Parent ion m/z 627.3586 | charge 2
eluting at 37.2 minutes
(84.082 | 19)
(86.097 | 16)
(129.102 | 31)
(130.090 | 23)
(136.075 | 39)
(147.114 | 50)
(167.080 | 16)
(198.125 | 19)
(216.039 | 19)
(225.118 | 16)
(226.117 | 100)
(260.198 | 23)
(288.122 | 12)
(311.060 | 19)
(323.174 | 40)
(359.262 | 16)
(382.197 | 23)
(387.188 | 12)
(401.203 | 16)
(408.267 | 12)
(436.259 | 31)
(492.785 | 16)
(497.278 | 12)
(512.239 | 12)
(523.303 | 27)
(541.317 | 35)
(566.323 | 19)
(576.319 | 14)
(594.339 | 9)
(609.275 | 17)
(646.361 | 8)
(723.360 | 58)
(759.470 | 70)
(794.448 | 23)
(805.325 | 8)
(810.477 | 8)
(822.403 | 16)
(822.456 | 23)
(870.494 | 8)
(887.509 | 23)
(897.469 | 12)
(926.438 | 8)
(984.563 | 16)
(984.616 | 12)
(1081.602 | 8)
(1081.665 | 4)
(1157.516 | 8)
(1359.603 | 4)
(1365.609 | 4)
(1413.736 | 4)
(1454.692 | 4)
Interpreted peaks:
y1: 147.114
y2: 260.198
y3: 359.262
y6: 646.361
y7: 759.470
y8: 887.509
y9: 984.563
y9^2: 492.785
y10: 1081.602
y10^2: 541.317
y1-18: 129.102
y1-17: 130.090
y8-17: 870.494
internal-PPQ: 323.174
internal-SAEV: 387.188
internal-ISAE: 401.203
K-17 immonium: 84.082
L/I immonium: 86.097
Rank 1: TAPPQISAEVLK
Assignment confidence: 0.99
Formula: C56H96N14O18; Theoretical neutral mass: 1252.7027 Da; Precursor error: -0.0 ppm; Precursor neutral mass: 1252.703 Da

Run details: Proteolysis: trypsin.